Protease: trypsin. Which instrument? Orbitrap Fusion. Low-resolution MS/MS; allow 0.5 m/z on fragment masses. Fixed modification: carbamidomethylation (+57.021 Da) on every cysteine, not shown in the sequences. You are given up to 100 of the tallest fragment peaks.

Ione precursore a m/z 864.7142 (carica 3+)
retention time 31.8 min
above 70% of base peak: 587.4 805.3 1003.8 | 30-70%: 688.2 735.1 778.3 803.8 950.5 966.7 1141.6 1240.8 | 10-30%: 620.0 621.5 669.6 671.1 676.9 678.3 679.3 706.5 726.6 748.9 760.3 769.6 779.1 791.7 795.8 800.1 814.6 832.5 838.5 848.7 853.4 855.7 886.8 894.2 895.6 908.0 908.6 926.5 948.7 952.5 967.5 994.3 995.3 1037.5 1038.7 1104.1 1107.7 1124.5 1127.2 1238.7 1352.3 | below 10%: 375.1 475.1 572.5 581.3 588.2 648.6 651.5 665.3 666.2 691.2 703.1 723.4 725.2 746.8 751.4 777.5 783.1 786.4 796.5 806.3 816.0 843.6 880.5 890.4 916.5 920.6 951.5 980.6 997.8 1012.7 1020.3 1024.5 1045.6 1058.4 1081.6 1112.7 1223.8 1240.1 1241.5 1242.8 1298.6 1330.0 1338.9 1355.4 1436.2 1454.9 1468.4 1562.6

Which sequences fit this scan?
LM[+15.9949]DTSDVTDFVNNSAYDTPDLDK
Conf.: 0.99
Other contenders: none found

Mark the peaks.
  1003.8 b18++
  587.4 y5
  805.3 b15-H2O++
  966.7 y8
  1141.6 b10
  778.3 b7 or b14++
  688.2 y6
  735.1 b13++
  895.6 b16++
  676.9 y12++
  1037.5 y9
  1107.7 y10-NH3
  769.6 b14-H2O++
  967.5 y8 M+1
  800.1 y14++
  1124.5 y10
  620.0 y11++
  679.3 b6
  726.6 y13++
  1038.7 y9 M+1
  908.0 y16++
  678.3 b12++
  1238.7 y11
  1240.1 y22++
  1223.8 b22++
  375.1 y3
  1058.4 y19++
  786.4 y7-NH3

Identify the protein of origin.
Proline betaine:corrinoid methyltransferase (mtpB, P0DX09), residues 123 to 145 (not unique: other genes encoding it, 1).

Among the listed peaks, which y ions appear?
y3, y5, y6, y8, y9, y10, y11, y12, y13, y14, y16, y19 and y22.

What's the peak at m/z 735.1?
The peak at m/z 735.1 belongs to b13++, i.e. the first 13 residues (LMDTSDVTDFVNN), charge 2+.